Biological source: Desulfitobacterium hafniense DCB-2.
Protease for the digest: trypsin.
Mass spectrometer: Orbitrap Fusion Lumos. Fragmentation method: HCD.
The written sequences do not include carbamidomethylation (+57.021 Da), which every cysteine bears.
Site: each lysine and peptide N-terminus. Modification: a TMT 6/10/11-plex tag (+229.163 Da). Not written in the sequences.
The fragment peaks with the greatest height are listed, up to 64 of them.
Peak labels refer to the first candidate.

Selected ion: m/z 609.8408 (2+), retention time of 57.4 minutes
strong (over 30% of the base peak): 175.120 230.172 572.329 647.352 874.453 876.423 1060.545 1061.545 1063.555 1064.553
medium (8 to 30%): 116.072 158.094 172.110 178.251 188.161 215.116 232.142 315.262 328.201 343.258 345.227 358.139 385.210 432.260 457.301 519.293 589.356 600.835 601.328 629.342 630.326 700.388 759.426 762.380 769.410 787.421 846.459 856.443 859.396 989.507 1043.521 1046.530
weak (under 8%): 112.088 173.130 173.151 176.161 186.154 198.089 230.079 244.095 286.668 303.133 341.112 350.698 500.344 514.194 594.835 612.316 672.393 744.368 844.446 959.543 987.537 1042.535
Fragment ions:
230.172 → intact tag
572.329 → b3
647.352 → y6
876.423 → y8
874.453 → b6
175.120 → y1
343.258 → b1
315.262 → a1
158.094 → y1-NH3
787.421 → b5
856.443 → b6-H2O
700.388 → b4
215.116 → y2-NH3
457.301 → b2
629.342 → y6-H2O
630.326 → y6-NH3
846.459 → a6
232.142 → y2
600.835 → prec-H2O++
762.380 → y7
519.293 → y5
859.396 → y8-NH3
358.139 → int. NDQ
769.410 → b5-H2O
345.227 → y3
432.260 → y4
759.426 → a5
601.328 → prec-NH3++
328.201 → y3-NH3
112.088 → imm. R-NH3
987.537 → b7
959.543 → a7
230.079 → int. ND
672.393 → a4
244.095 → int. DQ
744.368 → y7-H2O
303.133 → int. QSS
Putative peptide: INDQSSIGR
ID confidence: 0.99
Monoisotopic mass: 1217.6567 Da
Precursor mass error: +8.5 ppm
Bonds covered: 8 of 8
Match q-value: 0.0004
Protein: Cobalt transport protein (Dhaf_3887, B8FSB5)
Taxon: Desulfitobacterium hafniense